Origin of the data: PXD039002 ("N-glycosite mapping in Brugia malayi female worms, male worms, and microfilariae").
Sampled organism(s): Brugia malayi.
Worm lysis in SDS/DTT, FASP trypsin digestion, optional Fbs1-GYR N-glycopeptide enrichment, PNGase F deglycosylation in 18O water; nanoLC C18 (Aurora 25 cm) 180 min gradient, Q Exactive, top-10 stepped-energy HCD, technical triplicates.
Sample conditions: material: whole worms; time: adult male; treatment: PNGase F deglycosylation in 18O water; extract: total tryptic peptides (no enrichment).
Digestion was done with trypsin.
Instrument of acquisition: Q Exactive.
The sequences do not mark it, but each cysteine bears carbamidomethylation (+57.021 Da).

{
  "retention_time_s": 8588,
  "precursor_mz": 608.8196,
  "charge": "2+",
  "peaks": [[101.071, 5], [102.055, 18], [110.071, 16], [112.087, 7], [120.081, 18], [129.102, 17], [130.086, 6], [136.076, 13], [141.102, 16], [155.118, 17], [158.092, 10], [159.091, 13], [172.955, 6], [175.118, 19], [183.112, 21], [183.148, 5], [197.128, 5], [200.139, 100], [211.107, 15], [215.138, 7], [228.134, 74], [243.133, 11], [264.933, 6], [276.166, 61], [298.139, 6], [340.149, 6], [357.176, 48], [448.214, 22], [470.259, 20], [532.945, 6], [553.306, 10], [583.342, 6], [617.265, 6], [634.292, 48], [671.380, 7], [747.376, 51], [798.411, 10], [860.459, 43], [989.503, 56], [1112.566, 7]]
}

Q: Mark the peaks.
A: y1 +R at 175.118, y2 +T at 276.166, y4 +GD at 448.214, y5 +W at 634.292, y6 +I at 747.376, y7 +I at 860.459, y8 +E at 989.503, b2 +NL at 228.134, b3 +E at 357.176, b4 +I at 470.259, b5 +I at 583.342, y1-NH3 at 158.092, y5-NH3 at 617.265, b2-NH3 at 211.107, b3-NH3 at 340.149, a2 at 200.139, int. LE-CO at 215.138, int. LE at 243.133, immonium E at 102.055, immonium R-NH3 at 112.087, immonium W at 159.091

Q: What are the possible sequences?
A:
* NLEIIWGDTR | 99%